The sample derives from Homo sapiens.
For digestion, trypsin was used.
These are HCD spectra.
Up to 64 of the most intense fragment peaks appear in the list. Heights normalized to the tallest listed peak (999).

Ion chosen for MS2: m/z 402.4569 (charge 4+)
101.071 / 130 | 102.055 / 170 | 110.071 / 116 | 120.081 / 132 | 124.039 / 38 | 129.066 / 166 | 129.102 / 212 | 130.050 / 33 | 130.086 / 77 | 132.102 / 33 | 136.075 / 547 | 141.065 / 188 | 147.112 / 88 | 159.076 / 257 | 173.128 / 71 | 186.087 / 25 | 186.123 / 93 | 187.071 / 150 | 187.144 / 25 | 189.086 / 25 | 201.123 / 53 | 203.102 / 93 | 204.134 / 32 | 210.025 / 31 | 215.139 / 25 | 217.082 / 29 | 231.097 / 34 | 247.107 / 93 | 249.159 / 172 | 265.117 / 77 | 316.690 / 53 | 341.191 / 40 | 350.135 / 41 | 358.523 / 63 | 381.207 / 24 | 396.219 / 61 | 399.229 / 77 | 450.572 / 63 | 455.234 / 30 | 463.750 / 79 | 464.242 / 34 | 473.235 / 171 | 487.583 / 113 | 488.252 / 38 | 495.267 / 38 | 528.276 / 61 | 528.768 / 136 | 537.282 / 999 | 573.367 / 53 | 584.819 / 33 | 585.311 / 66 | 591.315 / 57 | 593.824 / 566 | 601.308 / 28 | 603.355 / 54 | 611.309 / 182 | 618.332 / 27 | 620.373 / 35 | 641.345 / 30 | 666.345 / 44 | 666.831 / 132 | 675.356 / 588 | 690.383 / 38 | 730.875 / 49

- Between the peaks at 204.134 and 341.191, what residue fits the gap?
  Observed difference: 137.057. Matching residue: histidine (H). Residue mass: 137.059.

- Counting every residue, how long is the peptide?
  Peptide length = 14 residues.

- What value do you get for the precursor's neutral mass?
  Neutral mass = 4 × (m/z − 1.00728) = 1605.798 Da.

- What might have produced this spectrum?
  AGEYIFERGSRHGK
P(correct): 0.99

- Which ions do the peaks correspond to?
  a2 (101.07); imm E (102.06); imm H (110.07); imm F (120.08); b2 (129.07); y1-H2O (129.10); y1-NH3 (130.09); imm Y (136.08); y1 (147.11); GE-CO internal (159.08); y2-H2O (186.12); GE internal (187.07); y2 (204.13); y3 (341.19); GEY internal (350.14); y9+++ (358.52); y10+++ (396.22); y7++ (399.23); y11+++ (450.57); y8-NH3++ (455.23); y8++ (463.75); y9-H2O++ (528.28); y9-NH3++ (528.77); y9++ (537.28); y10-H2O++ (584.82); y10-NH3++ (585.31); y10++ (593.82); y6 (641.35); y11-H2O++ (666.35); y11++ (675.36); y12-H2O++ (730.88)

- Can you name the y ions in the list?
  y1, y2, y3, y6, y7, y8, y9, y10 and y11.

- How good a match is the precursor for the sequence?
  The m/z should be 402.4576 in theory, so the error is -1.7 ppm.